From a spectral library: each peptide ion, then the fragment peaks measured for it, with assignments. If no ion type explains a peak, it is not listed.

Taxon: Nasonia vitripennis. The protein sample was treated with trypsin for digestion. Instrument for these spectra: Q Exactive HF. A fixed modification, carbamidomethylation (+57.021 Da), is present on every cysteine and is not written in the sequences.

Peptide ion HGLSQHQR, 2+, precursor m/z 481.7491
* {110.072, 100} imm. H
* {175.119, 24} y1
* {195.088, 43} b2
* {290.162, 7} b3-18
* {308.171, 6} b3
* {413.221, 6} y7^2
* {472.746, 29} prec-18^2
* {473.239, 19} prec-17^2
* {655.325, 21} y5
* {768.411, 10} y6
* {825.429, 42} y7
Reliability: high

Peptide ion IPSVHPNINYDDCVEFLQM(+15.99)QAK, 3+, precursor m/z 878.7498
* {421.217, 14} internal PSVH
* {493.243, 33} y4
* {534.303, 24} b5
* {604.278, 17} y5-17
* {621.302, 48} y5
* {670.388, 14} y6-64
* {683.321, 23} b12^2
* {734.385, 43} y6
* {745.403, 23} b7
* {763.344, 14} b13^2
* {817.454, 28} y7-64
* {858.478, 17} b8
* {881.454, 65} y7
* {946.497, 48} y8-64
* {972.535, 25} b9
* {1010.495, 100} y8
* {1109.553, 21} y9
* {1135.580, 15} b10
* {1250.606, 14} b11
* {1269.599, 14} y10
* {1365.646, 27} b12
Reliability: high

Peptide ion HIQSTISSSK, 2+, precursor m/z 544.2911
* {84.081, 21} imm. K-17
* {86.097, 16} imm. L/I
* {110.072, 83} imm. H
* {129.102, 52} y1-18
* {130.087, 11} y1-17
* {147.113, 25} y1
* {216.134, 6} y2-18
* {223.155, 100} a2
* {234.146, 14} y2
* {251.150, 68} b2
* {321.176, 14} y3
* {361.198, 17} b3-18
* {408.208, 15} y4
* {521.289, 4} y5
* {535.773, 4} prec-17^2
* {662.356, 4} b6-18
* {709.371, 14} y7
* {819.420, 14} y8-18
* {820.413, 23} y8-17
* {837.433, 57} y8
* {950.530, 22} y9
Reliability: high

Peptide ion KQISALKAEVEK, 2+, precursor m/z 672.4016
* {101.071, 7} imm. Q
* {129.102, 100} y1-18
* {130.086, 8} y1-17
* {147.113, 31} y1
* {239.150, 13} b2-18
* {240.134, 24} b2-17
* {258.142, 10} y2-18
* {276.155, 8} y2
* {370.243, 6} b3
* {575.302, 6} y5
* {599.837, 8} y11-17^2
* {608.347, 18} y11^2
* {663.890, 15} prec-17^2
* {974.552, 27} y9
* {1087.637, 33} y10
* {1215.691, 8} y11
Reliability: high

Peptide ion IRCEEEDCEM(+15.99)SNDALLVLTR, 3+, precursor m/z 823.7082
* {175.118, 32} y1
* {215.138, 16} internal LT
* {253.164, 13} b2-17
* {276.167, 25} y2
* {389.249, 64} y3
* {488.318, 75} y4
* {559.270, 15} b4
* {601.400, 100} y5
* {660.311, 13} a5
* {688.306, 16} b5
* {714.489, 64} y6
* {785.523, 64} y7
* {817.341, 40} b6
* {900.545, 43} y8
* {1014.581, 44} y9
* {1084.592, 11} y10-17
* {1092.411, 30} b8
* {1101.635, 63} y10
* {1169.503, 53} y19-18^2
* {1221.446, 49} b9
Reliability: high